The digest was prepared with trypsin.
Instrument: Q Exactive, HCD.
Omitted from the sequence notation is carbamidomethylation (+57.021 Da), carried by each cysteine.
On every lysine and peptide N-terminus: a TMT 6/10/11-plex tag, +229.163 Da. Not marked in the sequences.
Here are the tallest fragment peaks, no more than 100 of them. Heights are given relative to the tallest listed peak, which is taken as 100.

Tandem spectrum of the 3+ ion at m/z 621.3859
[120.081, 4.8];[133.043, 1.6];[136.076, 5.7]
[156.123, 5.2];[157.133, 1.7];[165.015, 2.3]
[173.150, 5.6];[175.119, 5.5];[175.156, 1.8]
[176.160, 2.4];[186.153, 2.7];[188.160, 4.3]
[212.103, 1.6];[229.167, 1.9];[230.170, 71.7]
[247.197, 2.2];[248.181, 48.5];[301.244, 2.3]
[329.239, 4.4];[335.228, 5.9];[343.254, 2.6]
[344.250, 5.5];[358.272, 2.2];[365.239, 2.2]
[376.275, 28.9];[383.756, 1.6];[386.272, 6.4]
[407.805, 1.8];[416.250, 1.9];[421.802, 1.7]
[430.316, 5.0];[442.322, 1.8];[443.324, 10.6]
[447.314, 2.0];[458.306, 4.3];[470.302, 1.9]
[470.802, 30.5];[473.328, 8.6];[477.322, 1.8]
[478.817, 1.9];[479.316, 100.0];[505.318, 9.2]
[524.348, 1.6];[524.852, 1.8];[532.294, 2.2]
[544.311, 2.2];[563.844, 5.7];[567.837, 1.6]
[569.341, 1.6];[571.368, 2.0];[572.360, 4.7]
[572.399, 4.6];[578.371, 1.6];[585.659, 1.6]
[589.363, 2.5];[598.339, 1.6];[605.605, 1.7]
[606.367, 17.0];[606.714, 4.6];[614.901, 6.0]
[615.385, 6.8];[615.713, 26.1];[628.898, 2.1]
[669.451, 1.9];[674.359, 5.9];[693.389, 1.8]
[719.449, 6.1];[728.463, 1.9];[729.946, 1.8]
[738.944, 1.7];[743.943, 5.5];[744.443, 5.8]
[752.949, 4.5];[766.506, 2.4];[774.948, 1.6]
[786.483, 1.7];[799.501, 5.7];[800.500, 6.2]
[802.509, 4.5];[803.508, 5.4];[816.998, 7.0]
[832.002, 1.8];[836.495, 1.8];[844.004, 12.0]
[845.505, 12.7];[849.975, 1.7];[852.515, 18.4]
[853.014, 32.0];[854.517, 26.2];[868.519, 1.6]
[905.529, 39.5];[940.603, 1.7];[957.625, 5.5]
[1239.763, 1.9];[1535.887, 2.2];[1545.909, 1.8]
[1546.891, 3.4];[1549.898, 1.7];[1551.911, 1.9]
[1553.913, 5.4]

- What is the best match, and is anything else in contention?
  RKVDWLTEK (prob. 0.99)

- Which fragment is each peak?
  - 230.170: tag ion
- 376.275: y1
- 386.272: b1
- 421.802: b3^2+
- 470.802: b4-NH3^2+
- 479.316: b4^2+
- 505.318: y2
- 563.844: b5-NH3^2+
- 572.360: b5^2+
- 606.367: y3
- 615.385: prec-H2O^3+
- 615.713: prec-NH3^3+
- 628.898: b6^2+
- 719.449: y4
- 729.946: y8-H2O^2+
- 738.944: y8^2+
- 743.943: b8^2+
- 744.443: b8^2+ isotope
- 905.529: y5
- 940.603: b4-NH3
- 957.625: b4
- 1239.763: b6-NH3

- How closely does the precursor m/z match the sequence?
  From the calculated m/z, 621.3871, an error of -1.9 ppm follows.

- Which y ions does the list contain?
  y1, y2, y3, y4, y5 and y8.

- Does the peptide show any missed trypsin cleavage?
  Number missed: 2, directly after R1 and K2.

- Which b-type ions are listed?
  b1, b3, b4, b5, b6 and b8.